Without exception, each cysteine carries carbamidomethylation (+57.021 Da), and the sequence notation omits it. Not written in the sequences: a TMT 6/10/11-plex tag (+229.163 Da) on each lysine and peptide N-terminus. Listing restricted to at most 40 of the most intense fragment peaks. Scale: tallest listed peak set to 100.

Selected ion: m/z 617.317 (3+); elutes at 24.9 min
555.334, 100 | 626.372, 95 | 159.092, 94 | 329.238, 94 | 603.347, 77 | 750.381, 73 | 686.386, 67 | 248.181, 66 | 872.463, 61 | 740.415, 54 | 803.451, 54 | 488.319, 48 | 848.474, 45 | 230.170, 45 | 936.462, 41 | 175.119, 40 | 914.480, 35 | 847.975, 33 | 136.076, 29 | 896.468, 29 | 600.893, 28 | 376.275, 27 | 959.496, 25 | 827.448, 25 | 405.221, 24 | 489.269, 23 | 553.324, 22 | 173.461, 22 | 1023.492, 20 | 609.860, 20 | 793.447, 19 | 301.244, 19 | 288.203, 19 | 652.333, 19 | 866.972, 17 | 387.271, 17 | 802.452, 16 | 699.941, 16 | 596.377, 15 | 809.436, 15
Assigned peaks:
555.334: b3
626.372: b4
159.092: imm(W)
329.238: b1
603.347: y5
750.381: y6
686.386: y6-CH4SO
872.463: y7-CH4SO
740.415: b5
488.319: y4
230.170: whole tag
936.462: y7
175.119: y1
914.480: b7
896.468: b7-H2O
959.496: y8-CH4SO
827.448: b6
1023.492: y8
301.244: a1
288.203: y2
387.271: y3
809.436: b6-H2O
Peptide: VPEANSSWM(ox)DTVIR [secure]
Modified residues: oxidation on M9
Chemical formula: C77[13C]4H129N20[15N]O26S
Calculated monoisotopic mass: 1848.9243 Da
Share of listed intensity explained: 69%
Bonds covered: 12 of 13
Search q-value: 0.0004
Organism: Homo sapiens
Order not shown by the fragments: P2-E3

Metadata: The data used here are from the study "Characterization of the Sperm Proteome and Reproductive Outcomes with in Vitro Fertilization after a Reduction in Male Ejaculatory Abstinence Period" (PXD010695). Sample origin: Homo sapiens. Conditions of this sample: material: sperm from semen; clinical group: normal. The enzyme used for digestion was trypsin. For these measurements the instrument was Orbitrap Fusion and fragmentation was done by HCD.